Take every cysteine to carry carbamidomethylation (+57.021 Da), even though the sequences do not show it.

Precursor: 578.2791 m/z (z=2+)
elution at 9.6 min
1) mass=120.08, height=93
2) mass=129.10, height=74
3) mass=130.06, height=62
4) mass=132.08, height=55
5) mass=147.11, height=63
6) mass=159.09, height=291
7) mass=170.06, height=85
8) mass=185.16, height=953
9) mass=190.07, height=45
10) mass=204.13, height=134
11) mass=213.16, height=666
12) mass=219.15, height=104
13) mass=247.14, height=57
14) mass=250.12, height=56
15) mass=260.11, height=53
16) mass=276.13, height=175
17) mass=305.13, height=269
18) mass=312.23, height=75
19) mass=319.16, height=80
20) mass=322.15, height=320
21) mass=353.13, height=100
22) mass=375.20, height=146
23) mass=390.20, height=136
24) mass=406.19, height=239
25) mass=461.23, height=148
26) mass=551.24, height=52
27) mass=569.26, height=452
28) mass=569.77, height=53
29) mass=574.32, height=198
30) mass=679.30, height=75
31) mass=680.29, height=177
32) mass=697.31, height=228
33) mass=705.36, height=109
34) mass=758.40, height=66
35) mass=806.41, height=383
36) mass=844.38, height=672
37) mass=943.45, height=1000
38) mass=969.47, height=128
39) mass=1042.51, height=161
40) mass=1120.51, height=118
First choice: WYTMLANEK
Assignment confidence: 0.99
PTMs: none; Molecular formula: C53H78N12O15S; Precursor mass error: +0.5 ppm; Matched intensity: 23%; Bonds covered: 7 of 8; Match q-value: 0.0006; Observed mass: 1154.544 Da
Ions assigned:
- 129.10: y1-H2O
- 147.11: y1
- 159.09: imm(W)
- 322.15: a2
- 390.20: y3
- 461.23: y4
- 569.77: precursor-NH3++
- 574.32: y5
- 705.36: y6
- 806.41: y7
- 969.47: y8

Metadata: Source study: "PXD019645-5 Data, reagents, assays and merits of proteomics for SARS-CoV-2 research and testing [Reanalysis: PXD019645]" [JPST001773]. The protein sample was treated with trypsin for digestion. Run on Orbitrap Fusion Lumos.